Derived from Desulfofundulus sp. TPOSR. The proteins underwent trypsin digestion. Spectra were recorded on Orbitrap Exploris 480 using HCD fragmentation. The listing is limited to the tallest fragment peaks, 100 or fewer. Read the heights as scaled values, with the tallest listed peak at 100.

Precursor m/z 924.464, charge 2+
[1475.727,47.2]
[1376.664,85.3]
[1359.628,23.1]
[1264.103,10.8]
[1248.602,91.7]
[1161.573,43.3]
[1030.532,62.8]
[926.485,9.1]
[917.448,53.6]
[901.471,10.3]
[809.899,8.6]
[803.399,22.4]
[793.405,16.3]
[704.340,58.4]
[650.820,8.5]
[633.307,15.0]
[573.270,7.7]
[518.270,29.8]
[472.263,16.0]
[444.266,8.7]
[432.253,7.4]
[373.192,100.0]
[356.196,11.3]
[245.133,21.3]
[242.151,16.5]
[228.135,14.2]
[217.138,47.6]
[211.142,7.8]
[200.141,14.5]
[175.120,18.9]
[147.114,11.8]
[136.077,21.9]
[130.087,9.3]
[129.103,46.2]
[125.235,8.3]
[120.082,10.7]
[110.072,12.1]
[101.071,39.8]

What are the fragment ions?
373.19 [b3+], 1248.60 [y12+], 1376.66 [y13+], 1030.53 [y10+], 704.34 [y7+], 917.45 [y9+], 217.14 [a2+], 1475.73 [y14+], 1161.57 [y11+], 101.07 [imm Q], 518.27 [y5+], 1359.63 [y13-NH3+], 803.40 [y8+], 245.13 [b2+], 175.12 [y1+], 242.15 [IQ internal], 472.26 [b4+], 200.14 [QV-CO internal], 228.14 [QV internal], 356.20 [QVQ internal], 444.27 [a4+]

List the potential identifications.
MIQVQSMLNVADNTGAR (confidence 99%)

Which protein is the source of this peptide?
Large ribosomal subunit protein uL14 (rplN, A0A1M6G8W2, Desulfofundulus thermosubterraneus), residues 1 to 17.